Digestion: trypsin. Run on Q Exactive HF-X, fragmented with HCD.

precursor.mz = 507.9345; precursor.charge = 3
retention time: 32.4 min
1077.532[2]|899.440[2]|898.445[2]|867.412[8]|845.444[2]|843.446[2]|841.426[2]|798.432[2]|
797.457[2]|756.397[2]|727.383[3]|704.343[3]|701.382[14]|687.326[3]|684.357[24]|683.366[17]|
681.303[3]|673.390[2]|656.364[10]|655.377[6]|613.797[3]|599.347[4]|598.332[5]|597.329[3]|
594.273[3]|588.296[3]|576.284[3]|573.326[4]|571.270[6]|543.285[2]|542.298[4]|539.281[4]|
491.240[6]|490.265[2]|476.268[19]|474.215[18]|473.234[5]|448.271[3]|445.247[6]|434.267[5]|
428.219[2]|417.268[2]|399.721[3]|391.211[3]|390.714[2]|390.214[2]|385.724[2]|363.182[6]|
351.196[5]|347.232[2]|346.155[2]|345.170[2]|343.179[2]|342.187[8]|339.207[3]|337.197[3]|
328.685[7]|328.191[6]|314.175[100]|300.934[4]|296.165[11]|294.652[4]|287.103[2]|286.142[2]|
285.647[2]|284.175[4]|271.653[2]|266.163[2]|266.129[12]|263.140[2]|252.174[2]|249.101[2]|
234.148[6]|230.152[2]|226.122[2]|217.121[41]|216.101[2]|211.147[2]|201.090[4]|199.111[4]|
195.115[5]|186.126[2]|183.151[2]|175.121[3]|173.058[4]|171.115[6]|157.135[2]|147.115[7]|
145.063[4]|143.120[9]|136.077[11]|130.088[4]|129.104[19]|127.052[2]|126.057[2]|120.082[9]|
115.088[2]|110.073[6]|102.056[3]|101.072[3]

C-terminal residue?
Lysine, i.e. K.

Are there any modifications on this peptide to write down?
Nope.

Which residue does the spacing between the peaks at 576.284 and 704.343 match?
The peaks are 128.059 apart, matching glutamine (Q) with residue mass 128.059.

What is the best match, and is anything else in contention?
TKTNPLYQYEHK (99%)

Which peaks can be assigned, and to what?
{"imm. Q": 101.072, "imm. E": 102.056, "imm. H": 110.073, "y1-H2O": 129.104, "y1-NH3": 130.088, "imm. Y": 136.077, "y1": 147.115, "b2": 230.152, "b5-NH3++": 263.140, "y2-H2O": 266.163, "b5++": 271.653, "y2": 284.175, "b3-NH3": 314.175, "b6++": 328.191, "b4-NH3": 428.219, "b4": 445.247, "y8++": 539.281, "b5": 542.298, "y4": 576.284, "b6": 655.377, "y5-NH3": 687.326, "y5": 704.343, "y6": 867.412, "y8": 1077.532}